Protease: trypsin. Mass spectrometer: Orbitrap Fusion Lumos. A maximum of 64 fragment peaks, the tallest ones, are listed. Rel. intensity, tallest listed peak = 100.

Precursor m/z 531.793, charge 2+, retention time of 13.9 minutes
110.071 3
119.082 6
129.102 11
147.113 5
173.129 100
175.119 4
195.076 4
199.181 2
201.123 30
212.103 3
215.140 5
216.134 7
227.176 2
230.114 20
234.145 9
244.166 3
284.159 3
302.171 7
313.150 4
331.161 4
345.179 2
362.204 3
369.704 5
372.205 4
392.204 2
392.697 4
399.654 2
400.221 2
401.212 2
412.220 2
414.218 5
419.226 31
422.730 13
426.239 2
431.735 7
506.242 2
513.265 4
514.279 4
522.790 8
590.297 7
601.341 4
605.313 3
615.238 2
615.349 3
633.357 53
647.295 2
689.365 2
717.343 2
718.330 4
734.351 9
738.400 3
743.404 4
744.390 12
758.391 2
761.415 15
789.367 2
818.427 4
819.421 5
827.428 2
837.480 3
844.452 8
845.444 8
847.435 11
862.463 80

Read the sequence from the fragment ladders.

Neutral precursor mass: 1061.571 Da, from m/z 531.793 at charge 2+.

y series, C-terminal residue first, counted from water plus a proton (19.018):
y1 147.113: +128.095 = K
y2 234.145: +87.032 = S
y3 362.204: +128.059 = Q
y4 419.226: +57.022 = G
y6 633.357: +214.131 = tentatively L/I + T, order unknown
y7 761.415: +128.058 = Q
y8 862.463: +101.048 = T
MH+ exceeds the last y ion by 200.12, corresponding to tentatively L/I + S, or T + V, order unknown

b series, N-terminal residue first, counted from a proton (1.007):
b2 201.123: +200.116 = tentatively L/I + S, or T + V, order unknown
b3 302.171: +101.048 = T

Sequence with mass gaps: <200.116>TQ<214.131>GQSK.

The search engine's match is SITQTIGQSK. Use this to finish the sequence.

200.116: SI, 200.116 by calculation
214.131: TI, 214.132 by calculation
The whole peptide comes to 1061.572 Da, against 1061.571 measured.

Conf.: 0.99
Assigned peaks:
a2 173.129
y8 862.463
y6 633.357
y4 419.226
b2 201.123
internal-TQ 230.114
y7 761.415
y8-H2O++ 422.730
y7-NH3 744.390
y1-H2O 129.102
y2 234.145
prec-H2O++ 522.790
y8-H2O 844.452
y8-NH3 845.444
y8++ 431.735
y2-H2O 216.134
b3 302.171
y1 147.113
internal-IT 215.140
y7-H2O 743.404
internal-TQT 331.161
y7-H2O++ 372.205
b5-H2O 513.265
internal-TQT-H2O 313.150
internal-TQ-H2O 212.103
y6-H2O 615.349
y3 362.204
b3-H2O 284.159
internal-QTIG 400.221
y4-H2O 401.212
b4-H2O 412.220
y3-NH3 345.179